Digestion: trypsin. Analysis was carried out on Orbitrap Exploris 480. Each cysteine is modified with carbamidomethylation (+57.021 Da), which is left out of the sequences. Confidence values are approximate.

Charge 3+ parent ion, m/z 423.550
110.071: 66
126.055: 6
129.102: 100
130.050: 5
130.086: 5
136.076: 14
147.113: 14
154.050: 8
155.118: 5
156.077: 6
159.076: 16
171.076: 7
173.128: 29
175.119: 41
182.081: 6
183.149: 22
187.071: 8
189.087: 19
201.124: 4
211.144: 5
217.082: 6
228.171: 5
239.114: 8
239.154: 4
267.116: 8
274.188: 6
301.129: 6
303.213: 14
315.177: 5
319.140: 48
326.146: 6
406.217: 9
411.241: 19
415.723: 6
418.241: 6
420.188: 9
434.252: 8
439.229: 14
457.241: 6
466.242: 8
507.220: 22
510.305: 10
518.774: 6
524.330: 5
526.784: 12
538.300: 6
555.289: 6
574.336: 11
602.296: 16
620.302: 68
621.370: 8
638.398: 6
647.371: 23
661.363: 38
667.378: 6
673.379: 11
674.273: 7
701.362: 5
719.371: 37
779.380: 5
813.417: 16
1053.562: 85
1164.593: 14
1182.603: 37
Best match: SEADRDALHVR (85%)
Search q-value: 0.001
Neutral mass: 1267.628 Da
Termini: one end was not made by the enzyme
Order taken from the database: S1-E2, A3-D6, L8-H9
Peak identities:
imm H	110.071
y_1	175.119
a_2	189.087
b_2	217.082
y_2	274.188
y_4	524.330
y_9(2+)	526.784
b_6	674.273